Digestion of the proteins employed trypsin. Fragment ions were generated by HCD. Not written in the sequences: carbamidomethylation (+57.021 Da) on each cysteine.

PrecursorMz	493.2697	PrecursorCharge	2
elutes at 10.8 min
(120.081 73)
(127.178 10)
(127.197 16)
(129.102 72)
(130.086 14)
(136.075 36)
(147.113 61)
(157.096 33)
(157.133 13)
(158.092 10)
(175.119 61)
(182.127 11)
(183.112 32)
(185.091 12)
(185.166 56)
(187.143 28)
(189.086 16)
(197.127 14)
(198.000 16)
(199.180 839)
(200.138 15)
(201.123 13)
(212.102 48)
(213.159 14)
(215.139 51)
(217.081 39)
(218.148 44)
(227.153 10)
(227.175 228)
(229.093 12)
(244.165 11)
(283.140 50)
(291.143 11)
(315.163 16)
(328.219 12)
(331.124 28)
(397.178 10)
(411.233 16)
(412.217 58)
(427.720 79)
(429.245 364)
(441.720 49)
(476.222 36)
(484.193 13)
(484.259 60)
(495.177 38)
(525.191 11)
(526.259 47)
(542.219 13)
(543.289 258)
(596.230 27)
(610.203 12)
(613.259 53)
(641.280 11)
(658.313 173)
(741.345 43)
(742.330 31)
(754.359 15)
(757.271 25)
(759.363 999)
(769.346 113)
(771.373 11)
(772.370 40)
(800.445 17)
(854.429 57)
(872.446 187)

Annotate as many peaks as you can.
129.10: y1-H2O+ | 130.09: y1-NH3+ | 147.11: y1+ | 187.14: LT-CO internal | 189.09: TD-CO internal | 197.13: LT-H2O internal | 199.18: a2+ | 200.14: y2-H2O+ | 201.12: y2-NH3+ | 212.10: NP internal | 215.14: LT internal | 217.08: TD internal | 218.15: y2+ | 227.18: b2+ | 283.14: PNA internal | 315.16: y3-NH3+ | 328.22: b3+ | 331.12: TDN internal | 411.23: y4-H2O+ | 412.22: y4-NH3+ | 427.72: y8-H2O++ | 429.25: y4+ | 484.26: parent-H2O++ | 526.26: y5-NH3+ | 543.29: y5+ | 641.28: y6-NH3+ | 658.31: y6+ | 741.35: y7-H2O+ | 742.33: y7-NH3+ | 759.36: y7+ | 854.43: y8-H2O+ | 872.45: y8+

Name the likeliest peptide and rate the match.
1) LLTDNPNAK, very strong

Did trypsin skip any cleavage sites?
Count: 0.

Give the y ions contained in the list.
y1, y2, y4, y5, y6, y7 and y8.

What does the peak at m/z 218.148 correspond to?
The ion observed at m/z 218.148 is y2+. It represents the last 2 residues (AK), charge 1+.

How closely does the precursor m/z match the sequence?
Calculated m/z 493.2693 implies an error of +0.8 ppm.